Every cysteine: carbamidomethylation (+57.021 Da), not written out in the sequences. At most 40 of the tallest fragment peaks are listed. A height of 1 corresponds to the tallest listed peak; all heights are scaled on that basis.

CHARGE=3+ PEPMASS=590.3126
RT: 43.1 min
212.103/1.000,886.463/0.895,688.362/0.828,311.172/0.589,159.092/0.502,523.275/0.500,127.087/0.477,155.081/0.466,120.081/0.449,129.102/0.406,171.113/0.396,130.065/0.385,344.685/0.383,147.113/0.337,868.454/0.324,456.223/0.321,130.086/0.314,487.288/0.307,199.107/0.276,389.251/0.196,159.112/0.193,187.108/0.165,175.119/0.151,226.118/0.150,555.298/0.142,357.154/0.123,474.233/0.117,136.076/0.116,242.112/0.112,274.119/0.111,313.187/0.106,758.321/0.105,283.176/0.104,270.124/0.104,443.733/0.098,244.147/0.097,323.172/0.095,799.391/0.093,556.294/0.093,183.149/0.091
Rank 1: VSWTVPNVPTPSDITR, probability 0.90
Modified residues: none
Chemical formula: C79H125N21O25
Monoisotopic mass: 1767.9155 Da
Intensity explained: 42%
Bonds covered: 6 of 15
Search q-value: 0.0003
Precursor neutral mass: 1767.916 Da
Stretches of unproven order: V1-S2, W3-T4, V5-V8, P9-T10, P11-D13, I14-T15
Peak identities: immonium W at 159.092 | a2 at 159.112 | y1 at 175.119 | b2 at 187.108 | internal VPN at 311.172 | y6++ at 344.685 | y3 at 389.251 | y8++ at 443.733 | b4-H2O at 456.223 | b4 at 474.233 | b5-H2O at 555.298 | y6 at 688.362 | y8-H2O at 868.454 | y8 at 886.463

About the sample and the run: Biological source: Salmo salar. Serum diluted in Tris/SDS buffer, reduced with DTT, FASP clean-up, iodoacetamide alkylation, trypsin digestion, C18 StageTip desalting; 60 min C18 nanoLC gradient, Q Exactive data-dependent top-12 HCD, label-free. Sample conditions: material: blood serum. The sample was digested using trypsin. The spectra come from Q Exactive, and fragmentation was by HCD.